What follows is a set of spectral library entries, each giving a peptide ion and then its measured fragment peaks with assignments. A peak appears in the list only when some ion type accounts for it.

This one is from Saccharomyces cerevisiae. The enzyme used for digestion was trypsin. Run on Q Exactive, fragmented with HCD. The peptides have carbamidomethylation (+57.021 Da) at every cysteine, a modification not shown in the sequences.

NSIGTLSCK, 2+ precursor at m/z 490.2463
84.081; 19 (imm(K-17))
86.097; 100 (imm(L/I))
87.056; 28 (a1)
129.102; 23 (y1-18)
130.086; 11 (y1-17)
143.118; 7 (int(IG-28))
147.112; 27 (y1)
171.112; 4 (int(IG))
173.128; 26 (int(SI-28))
174.087; 56 (a2)
184.071; 19 (b2-18)
201.123; 9 (int(SI))
202.082; 53 (b2)
248.068; 7 (int(SC))
289.132; 6 (y2-18)
297.154; 23 (b3-18)
307.142; 34 (y2)
315.165; 17 (b3)
359.191; 4 (int(SIGT))
394.174; 40 (y3)
507.258; 14 (y4)
608.307; 10 (y5)
647.316; 14 (y6-18)
665.327; 86 (y6)
778.409; 21 (y7)
Est. probability: 99%

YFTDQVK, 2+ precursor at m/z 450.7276
72.081; 9 (imm(V))
74.061; 3 (imm(T))
84.044; 5 (imm(Q-17))
84.081; 25 (imm(K-17))
101.071; 10 (imm(Q))
101.108; 2 (imm(K))
120.081; 34 (imm(F))
129.102; 34 (y1-18)
130.085; 7 (y1-17)
136.076; 100 (imm(Y))
147.112; 12 (y1)
200.139; 2 (int(QV-28))
217.080; 2 (int(TD))
228.134; 1 (int(QV))
244.092; 2 (int(DQ))
246.179; 5 (y2)
249.121; 2 (int(FT))
283.141; 29 (a2)
311.137; 2 (b2)
345.140; 10 (int(TDQ))
356.227; 3 (y3-18)
357.210; 4 (y3-17)
374.238; 3 (y3)
444.207; 2 (int(TDQV))
489.261; 4 (y4)
590.309; 20 (y5)
719.369; 3 (y6-18)
737.379; 7 (y6)
Est. probability: 99%

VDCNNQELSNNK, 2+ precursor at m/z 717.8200
129.102; 59 (y1-18)
130.085; 12 (y1-17)
133.042; 63 (imm(C(cam)))
147.112; 59 (y1)
187.106; 9 (a2)
215.101; 34 (b2)
244.129; 21 (y2-17)
261.155; 53 (y2)
375.130; 21 (b3)
375.199; 39 (y3)
462.226; 100 (y4)
517.185; 9 (int(CNNQ))
558.286; 7 (y5-17)
575.308; 53 (y5)
687.332; 7 (y6-17)
704.357; 39 (y6)
814.401; 7 (y7-18)
815.394; 21 (y7-17)
946.461; 25 (y8)
1043.455; 10 (y9-17)
1060.511; 24 (y9)
1335.571; 8 (y11)
Est. probability: 90%

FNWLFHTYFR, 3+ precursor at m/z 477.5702
110.071; 11 (imm(H))
120.081; 100 (imm(F))
136.075; 2 (imm(Y))
159.091; 12 (imm(W))
175.118; 8 (y1)
245.092; 3 (b2-17)
262.117; 3 (b2)
272.175; 8 (int(WL-28))
273.134; 3 (int(NW-28))
285.133; 7 (int(FH))
300.171; 2 (int(WL))
301.128; 4 (int(NW))
353.175; 8 (y5-18^2+)
362.181; 11 (y5^2+)
426.710; 4 (y6-18^2+)
435.715; 2 (y6^2+)
485.250; 3 (y3)
586.296; 17 (y4)
633.802; 2 (y9-17^2+)
723.352; 15 (y5)
852.415; 2 (y6-18)
870.418; 20 (y6)
983.496; 4 (y7)
Est. probability: 99%